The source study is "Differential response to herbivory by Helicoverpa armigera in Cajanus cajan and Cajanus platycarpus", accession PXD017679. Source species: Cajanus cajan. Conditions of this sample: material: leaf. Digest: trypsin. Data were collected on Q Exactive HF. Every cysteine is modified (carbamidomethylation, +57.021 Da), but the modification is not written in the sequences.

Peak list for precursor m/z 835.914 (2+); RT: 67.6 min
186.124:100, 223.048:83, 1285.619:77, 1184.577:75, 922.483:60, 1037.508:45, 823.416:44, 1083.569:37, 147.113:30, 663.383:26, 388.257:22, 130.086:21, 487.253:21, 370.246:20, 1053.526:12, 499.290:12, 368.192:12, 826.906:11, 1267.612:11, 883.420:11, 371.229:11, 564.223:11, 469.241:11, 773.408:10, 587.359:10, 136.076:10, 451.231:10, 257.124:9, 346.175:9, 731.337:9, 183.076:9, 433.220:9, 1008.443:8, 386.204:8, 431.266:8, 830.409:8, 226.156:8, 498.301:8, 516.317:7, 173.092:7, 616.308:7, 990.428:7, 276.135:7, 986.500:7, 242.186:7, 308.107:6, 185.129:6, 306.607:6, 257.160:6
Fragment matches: y1 (147.113) | y3 (388.257) | y4 (516.317) | y5 (663.383) | y6 (823.416) | y7 (922.483) | y8 (1037.508) | y9 (1184.577) | y10 (1285.619) | b4 (386.204) | b5 (487.253) | b9 (1008.443) | y1-NH3 (130.086) | y2-H2O (242.186) | y3-H2O (370.246) | y3-NH3 (371.229) | y4-H2O (498.301) | y4-NH3 (499.290) | y10-H2O (1267.612) | b2-H2O (183.076) | b4-H2O (368.192) | b5-H2O (469.241) | b6-H2O (616.308) | b7-H2O (731.337) | b8-H2O (830.409) | b9-H2O (990.428) | a2 (173.092) | prec-H2O++ (826.906) | int. GK (186.124) | int. QQ (257.124) | int. AGK (257.160) | int. FQ (276.135) | int. CF (308.107) | int. CFQQ (564.223)
Best match: EAGKTFDVCFQQLK
Probability: 0.99
Mods: only the fixed ones | Elemental formula: C74H115N19O23S | Calculated mass: 1669.8134 Da | Cleavages seen: 9 of 13 | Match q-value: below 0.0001 | Neutral mass: 1669.813 Da